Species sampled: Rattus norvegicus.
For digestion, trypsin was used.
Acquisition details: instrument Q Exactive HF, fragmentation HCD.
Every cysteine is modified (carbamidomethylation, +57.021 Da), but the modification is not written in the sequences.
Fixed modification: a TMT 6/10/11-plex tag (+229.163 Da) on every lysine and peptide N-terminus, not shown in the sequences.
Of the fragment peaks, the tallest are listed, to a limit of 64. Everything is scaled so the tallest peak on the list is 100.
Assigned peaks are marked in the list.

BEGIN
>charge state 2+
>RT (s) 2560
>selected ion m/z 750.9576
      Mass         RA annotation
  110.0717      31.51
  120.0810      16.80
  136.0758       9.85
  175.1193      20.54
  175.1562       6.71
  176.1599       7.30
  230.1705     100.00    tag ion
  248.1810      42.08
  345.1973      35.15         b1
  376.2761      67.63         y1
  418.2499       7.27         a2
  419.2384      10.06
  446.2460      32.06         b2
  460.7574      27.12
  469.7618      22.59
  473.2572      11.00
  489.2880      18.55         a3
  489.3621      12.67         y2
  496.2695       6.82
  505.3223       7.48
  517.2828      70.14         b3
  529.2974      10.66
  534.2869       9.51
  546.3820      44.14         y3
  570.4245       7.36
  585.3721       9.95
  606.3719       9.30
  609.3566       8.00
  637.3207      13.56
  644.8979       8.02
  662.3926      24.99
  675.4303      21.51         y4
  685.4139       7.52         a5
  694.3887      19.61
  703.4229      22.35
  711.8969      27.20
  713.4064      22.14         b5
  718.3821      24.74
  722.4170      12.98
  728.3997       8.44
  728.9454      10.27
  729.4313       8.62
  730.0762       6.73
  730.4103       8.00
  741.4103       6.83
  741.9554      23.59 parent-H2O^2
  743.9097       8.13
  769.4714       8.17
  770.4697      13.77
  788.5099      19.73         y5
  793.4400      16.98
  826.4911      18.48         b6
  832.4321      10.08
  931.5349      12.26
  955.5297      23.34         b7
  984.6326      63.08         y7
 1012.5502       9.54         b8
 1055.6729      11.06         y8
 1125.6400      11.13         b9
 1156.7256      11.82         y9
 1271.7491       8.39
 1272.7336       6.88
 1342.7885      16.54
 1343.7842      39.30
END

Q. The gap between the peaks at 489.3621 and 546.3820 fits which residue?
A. The separation is 57.0199, consistent with glycine (G) at residue mass 57.0215.

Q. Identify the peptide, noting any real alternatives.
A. DTAPVLEGLK (99%)

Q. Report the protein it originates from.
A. Mitochondrial proton/calcium exchanger protein (Letm1, Q5XIN6), residues 526 to 535.

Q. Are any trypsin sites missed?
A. None present.